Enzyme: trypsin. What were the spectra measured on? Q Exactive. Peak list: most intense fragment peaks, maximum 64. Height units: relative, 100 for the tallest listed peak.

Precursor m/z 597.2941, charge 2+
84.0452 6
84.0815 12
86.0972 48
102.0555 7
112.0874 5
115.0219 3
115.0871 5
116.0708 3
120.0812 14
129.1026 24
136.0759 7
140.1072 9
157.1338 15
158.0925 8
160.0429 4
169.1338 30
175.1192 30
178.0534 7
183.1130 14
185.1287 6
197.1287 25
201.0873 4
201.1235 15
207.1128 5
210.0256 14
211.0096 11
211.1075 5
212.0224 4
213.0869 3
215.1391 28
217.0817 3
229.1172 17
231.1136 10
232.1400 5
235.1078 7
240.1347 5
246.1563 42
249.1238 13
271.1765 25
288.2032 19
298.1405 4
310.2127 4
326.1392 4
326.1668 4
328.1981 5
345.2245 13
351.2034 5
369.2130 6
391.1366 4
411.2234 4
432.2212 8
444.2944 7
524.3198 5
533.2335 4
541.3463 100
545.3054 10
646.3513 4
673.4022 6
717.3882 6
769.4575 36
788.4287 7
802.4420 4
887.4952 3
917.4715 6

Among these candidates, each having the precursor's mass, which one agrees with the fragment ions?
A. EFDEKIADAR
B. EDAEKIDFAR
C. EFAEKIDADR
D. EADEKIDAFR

Choice A, EFDEKIADAR. The counts of b and y ions that match are 7 for A, 2 for B, 3 for C and 2 for D.

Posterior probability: 0.99
Assignments: 86.0972 immonium L/I, 246.1563 y2, 175.1192 y1, 120.0812 immonium F, 249.1238 a2, 84.0815 immonium K-NH3, 545.3054 y5, 158.0925 y1-NH3, 432.2212 y4, 102.0555 a1, 84.0452 immonium E-H2O, 917.4715 y8, 673.4022 y6, 112.0874 immonium R-NH3, 328.1981 y6-H2O++, 802.4420 y7